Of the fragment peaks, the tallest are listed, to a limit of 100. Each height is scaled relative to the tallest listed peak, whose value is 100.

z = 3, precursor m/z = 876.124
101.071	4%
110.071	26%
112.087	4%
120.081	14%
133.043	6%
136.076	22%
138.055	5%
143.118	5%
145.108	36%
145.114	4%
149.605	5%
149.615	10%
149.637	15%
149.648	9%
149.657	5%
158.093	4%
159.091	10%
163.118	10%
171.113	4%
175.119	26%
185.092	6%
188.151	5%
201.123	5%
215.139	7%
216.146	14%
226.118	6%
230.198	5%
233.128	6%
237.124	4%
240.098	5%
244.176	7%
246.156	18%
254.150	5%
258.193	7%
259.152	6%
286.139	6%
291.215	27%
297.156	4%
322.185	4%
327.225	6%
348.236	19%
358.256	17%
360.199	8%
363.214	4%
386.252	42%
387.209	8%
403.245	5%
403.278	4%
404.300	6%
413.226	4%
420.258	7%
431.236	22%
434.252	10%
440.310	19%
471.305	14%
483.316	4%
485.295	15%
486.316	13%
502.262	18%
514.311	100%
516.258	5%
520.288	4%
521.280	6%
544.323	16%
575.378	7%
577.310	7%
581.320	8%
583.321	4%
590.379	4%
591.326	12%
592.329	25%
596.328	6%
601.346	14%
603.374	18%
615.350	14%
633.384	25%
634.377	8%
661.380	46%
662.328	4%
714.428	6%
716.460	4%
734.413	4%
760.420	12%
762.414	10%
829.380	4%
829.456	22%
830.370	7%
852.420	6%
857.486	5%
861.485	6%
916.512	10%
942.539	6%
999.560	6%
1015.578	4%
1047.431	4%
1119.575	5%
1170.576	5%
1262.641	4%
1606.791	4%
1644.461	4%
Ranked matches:
  (itraq4)-NTAIGIDLGTTYSC(cam)VGVFQHGK(itraq4) | 99%
PTMs: an iTRAQ 4-plex tag on the N-terminus, carbamidomethylation on C14 and an iTRAQ 4-plex tag on K22 | Monoisotopic mass: 2625.3465 Da | Share of listed intensity explained: 30% | Backbone bonds with an ion: 16 of 21 | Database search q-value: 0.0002
Assignments:
y1: 291.215
y2: 348.236
y3: 485.295
y5: 760.420
y7: 916.512
y8: 1015.578
y10: 1262.641
b1: 259.152
b2: 360.199
b3: 431.236
b4: 544.323
b5: 601.346
b6: 714.428
b7: 829.456
b8: 942.539
b9: 999.560
y4-NH3: 596.328
b3-H2O: 413.226
a3: 403.245
internal-GID: 286.139
Q immonium: 101.071
H immonium: 110.071
F immonium: 120.081
C(cam) immonium: 133.043
Y immonium: 136.076
whole tag: 145.108

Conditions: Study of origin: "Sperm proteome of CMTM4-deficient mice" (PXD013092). The sample derives from Mus musculus. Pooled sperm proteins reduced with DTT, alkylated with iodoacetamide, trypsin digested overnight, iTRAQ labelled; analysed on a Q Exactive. Experimental condition: material: sperm; itraq mix: Cmtm4 knockout and wild type. Peptides were generated by digestion with trypsin. Data acquired on Q Exactive.